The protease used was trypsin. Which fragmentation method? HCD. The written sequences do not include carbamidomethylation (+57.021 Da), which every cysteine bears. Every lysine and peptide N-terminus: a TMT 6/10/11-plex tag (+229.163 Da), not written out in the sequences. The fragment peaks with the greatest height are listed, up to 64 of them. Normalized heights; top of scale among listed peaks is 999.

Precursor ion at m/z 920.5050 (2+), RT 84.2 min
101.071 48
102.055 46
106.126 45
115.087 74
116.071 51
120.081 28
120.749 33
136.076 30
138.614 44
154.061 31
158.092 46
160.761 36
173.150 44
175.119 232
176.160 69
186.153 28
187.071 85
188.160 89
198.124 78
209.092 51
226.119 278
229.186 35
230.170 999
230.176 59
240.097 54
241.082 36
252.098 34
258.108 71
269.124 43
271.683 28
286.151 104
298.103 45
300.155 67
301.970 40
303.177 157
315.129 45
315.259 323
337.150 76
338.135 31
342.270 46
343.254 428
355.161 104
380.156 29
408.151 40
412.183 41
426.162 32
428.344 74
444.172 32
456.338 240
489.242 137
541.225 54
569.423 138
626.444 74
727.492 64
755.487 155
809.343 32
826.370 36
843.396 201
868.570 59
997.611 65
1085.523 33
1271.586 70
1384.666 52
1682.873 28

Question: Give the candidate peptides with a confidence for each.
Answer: LLLGELEPQEGEQR
Conf.: very high

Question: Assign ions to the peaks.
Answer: 175.119 = y1, 303.177 = y2, 489.242 = y4, 843.396 = y7, 1085.523 = y9, 1271.586 = y11, 1384.666 = y12, 343.254 = b1, 456.338 = b2, 569.423 = b3, 626.444 = b4, 755.487 = b5, 868.570 = b6, 997.611 = b7, 158.092 = y1-NH3, 286.151 = y2-NH3, 826.370 = y7-NH3, 315.259 = a1, 428.344 = a2, 727.492 = a5, 187.071 = internal-GE, 198.124 = internal-PQ-CO, 226.119 = internal-PQ, 240.097 = internal-QE-H2O, 258.108 = internal-QE, 300.155 = internal-LGE, 315.129 = internal-QEG, 337.150 = internal-EPQ-H2O, 355.161 = internal-EPQ, 412.183 = internal-PQEG, 444.172 = internal-QEGE, 541.225 = internal-PQEGE, 101.071 = immonium Q, 102.055 = immonium E, 230.170 = tag ion

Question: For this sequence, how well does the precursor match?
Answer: Theory gives m/z 920.5043; the error is then +0.7 ppm.